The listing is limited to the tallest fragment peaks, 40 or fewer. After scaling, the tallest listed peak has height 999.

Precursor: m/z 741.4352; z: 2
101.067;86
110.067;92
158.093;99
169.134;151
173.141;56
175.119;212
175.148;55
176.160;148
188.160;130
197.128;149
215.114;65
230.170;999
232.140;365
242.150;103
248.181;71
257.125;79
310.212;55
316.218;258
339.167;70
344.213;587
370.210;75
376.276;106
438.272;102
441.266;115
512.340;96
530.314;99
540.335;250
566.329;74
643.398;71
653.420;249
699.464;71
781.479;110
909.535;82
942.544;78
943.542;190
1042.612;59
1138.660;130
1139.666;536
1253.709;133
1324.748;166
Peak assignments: 158.093 is y1-NH3; 169.134 is internal PV-CO; 175.119 is y1; 197.128 is internal PV; 215.114 is y2-NH3; 230.170 is cleaved tag; 232.140 is y2; 242.150 is internal LQ; 257.125 is internal QQ; 310.212 is internal PVL; 316.218 is a1; 344.213 is b1; 370.210 is internal LQQ; 438.272 is internal PVLQ; 441.266 is b2; 512.340 is a3; 540.335 is b3; 566.329 is internal PVLQQ; 653.420 is b4; 781.479 is b5; 909.535 is b6; 942.544 is y8; 1138.660 is y10
Best candidate: (+229.16)-NPVLQQVLEGR [very strong, 99%]
Modifications: a TMT 6/10/11-plex tag on the N-terminus; Molecular formula: C62[13C]4H113N18[15N]O19; Precursor mass error: -0.4 ppm; Bonds covered: 8 of 10; Protein: Gasdermin-E (GSDME, O60443); Observed mass: 1480.856 Da

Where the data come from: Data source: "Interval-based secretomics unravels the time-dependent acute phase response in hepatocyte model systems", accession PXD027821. The sample was taken from Homo sapiens. Recorded for this sample: material: secretome (cell culture supernatant). For digestion, trypsin was used. Mass spectrometer: Q Exactive.